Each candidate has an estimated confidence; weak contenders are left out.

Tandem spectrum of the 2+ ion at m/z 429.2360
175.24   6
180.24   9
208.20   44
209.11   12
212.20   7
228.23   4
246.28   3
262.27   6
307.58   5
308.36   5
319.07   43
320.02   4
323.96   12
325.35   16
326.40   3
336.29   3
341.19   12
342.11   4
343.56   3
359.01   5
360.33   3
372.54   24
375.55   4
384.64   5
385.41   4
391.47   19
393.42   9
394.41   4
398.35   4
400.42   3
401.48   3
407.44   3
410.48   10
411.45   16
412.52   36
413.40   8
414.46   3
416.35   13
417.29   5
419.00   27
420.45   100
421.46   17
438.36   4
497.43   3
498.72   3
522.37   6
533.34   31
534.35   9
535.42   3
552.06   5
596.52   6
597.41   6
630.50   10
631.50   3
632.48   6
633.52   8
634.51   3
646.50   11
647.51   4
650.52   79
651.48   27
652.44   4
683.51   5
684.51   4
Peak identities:
y1 +R 175.24
y2 +A 246.28
y4 +IC(pam) 533.34
y5 +L 646.50
y5++ 323.96
y6++ +P 372.54
b2 +NP 212.20
b3 +L 325.35
b4 +I 438.36
b6 +C(pam)A 683.51
y2-H2O 228.23
y4 M+1 534.35
y5 M+1 647.51
Top candidate: NPLIC(pam)AR
How sure: 90%
Also possible: n/a
PTMs: propionamide on C5
Chemical formula: C36H64N12O10S
Calculated monoisotopic mass: 856.4589 Da
Error: -1.7 ppm
Backbone bonds with an ion: 6 of 6
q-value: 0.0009
Protein: Fibulin-2 (FBLN2, P98095)
Location: 839-845
Taxon: Homo sapiens
Order taken from the database: none

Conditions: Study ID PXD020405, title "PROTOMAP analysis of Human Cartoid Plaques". Sample species: Homo sapiens. Experimental condition: material: carotid atherosclerotic plaque tissue; clinical group: carotid atherosclerosis; method: SDS-PAGE in-gel tryptic digest, label-free LC-MS/MS; fraction: gel band 2. Peptides were generated by digestion with trypsin. The peptide ions were fragmented by CID. Fragment masses are of low resolution, good to about 0.5 m/z.